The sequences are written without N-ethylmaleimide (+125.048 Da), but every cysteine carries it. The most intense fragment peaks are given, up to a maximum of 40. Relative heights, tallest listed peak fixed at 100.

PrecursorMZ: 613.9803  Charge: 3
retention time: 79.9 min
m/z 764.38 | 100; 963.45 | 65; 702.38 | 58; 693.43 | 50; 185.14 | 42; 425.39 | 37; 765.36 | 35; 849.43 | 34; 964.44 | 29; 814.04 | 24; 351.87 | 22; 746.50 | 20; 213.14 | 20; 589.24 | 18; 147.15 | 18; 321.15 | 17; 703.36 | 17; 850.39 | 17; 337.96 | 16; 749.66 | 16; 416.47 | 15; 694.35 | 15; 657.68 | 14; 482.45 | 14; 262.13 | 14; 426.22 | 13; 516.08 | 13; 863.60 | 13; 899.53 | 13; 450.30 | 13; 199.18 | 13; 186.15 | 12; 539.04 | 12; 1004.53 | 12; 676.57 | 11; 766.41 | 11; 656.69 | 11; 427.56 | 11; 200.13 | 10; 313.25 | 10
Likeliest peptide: [+42.0106]-FRQDLM[+15.9949]NIAGTTLSSK
Probability: 0.85
Competing matches: something else 0.15
Modified residues: acetylation on the N-terminus and oxidation on M6
Elemental formula: C78H130N22O27S
Bonds covered: 8 of 15
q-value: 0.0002
Neutral mass: 1838.919 Da
Assignments:
m/z 764.38 | 100 y8; 963.45 | 65 b7; 702.38 | 58 b5; 693.43 | 50 y7; 185.14 | 42 ?; 425.39 | 37 b6++; 765.36 | 35 y8 isotope; 849.43 | 34 b6; 964.44 | 29 b7 isotope; 814.04 | 24 ?; 351.87 | 22 b5++; 746.50 | 20 ?; 213.14 | 20 ?; 589.24 | 18 b4; 147.15 | 18 y1; 321.15 | 17 y3; 703.36 | 17 b5 isotope; 850.39 | 17 b6 isotope; 337.96 | 16 ?; 749.66 | 16 ?; 416.47 | 15 ?; 694.35 | 15 y7 isotope; 657.68 | 14 ?; 482.45 | 14 b7++; 262.13 | 14 ?; 426.22 | 13 ?; 516.08 | 13 ?; 863.60 | 13 ?; 899.53 | 13 ?; 450.30 | 13 ?; 199.18 | 13 ?; 186.15 | 12 ?; 539.04 | 12 b8++; 1004.53 | 12 ?; 676.57 | 11 ?; 766.41 | 11 ?; 656.69 | 11 ?; 427.56 | 11 ?; 200.13 | 10 ?; 313.25 | 10 ?

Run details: Species listed for the study: Homo sapiens and Mus musculus. Sample conditions: extract: in-gel tryptic digest. Peptides were generated by digestion with trypsin. Instrument: Orbitrap Fusion Lumos, HCD. The fragment scans are low resolution (about ±0.5 m/z).